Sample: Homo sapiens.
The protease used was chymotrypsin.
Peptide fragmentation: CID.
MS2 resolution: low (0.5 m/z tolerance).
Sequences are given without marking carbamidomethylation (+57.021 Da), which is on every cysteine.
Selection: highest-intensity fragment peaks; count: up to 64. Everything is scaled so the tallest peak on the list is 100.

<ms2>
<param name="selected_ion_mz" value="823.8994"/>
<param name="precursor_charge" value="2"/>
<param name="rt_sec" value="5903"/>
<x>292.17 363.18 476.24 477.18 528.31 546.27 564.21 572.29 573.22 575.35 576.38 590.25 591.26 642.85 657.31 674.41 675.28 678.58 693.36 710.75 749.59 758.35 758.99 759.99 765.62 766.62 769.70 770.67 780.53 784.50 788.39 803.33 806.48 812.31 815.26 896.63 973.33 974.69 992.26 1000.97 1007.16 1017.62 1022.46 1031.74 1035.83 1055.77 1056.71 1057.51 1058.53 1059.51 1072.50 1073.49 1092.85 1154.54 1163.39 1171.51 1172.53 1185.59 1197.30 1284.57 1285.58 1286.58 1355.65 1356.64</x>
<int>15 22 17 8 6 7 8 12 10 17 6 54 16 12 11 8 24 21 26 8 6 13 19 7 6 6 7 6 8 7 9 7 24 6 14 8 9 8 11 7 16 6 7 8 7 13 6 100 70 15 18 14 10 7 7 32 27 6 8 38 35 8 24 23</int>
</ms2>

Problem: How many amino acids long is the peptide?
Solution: A total of 15 residues.

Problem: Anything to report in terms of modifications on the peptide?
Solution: No modifications to list.

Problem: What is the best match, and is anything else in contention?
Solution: LCSTQPDGNVVIACL (confident)

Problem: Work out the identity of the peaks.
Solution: 292.17: y2, 363.18: y3, 476.24: y4, 572.29: b5-H2O, 575.35: y5, 576.38: y5+i, 590.25: b5, 591.26: b5+i, 657.31: y6-NH3, 674.41: y6, 788.39: y7, 973.33: b9, 1057.51: y10, 1058.53: y10+i, 1072.50: b10, 1073.49: b10+i, 1154.54: b11-NH3, 1171.51: b11, 1172.53: b11+i, 1185.59: y11, 1284.57: b12, 1285.58: b12+i, 1286.58: y12, 1355.65: b13

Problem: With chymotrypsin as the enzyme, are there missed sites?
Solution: Yes: after L1 (1 in all).

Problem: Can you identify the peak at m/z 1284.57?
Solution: The peak at m/z 1284.57 is b12: the first 12 residues (LCSTQPDGNVVI), charge 1+.

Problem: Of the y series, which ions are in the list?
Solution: y2, y3, y4, y5, y6, y7, y10, y11 and y12.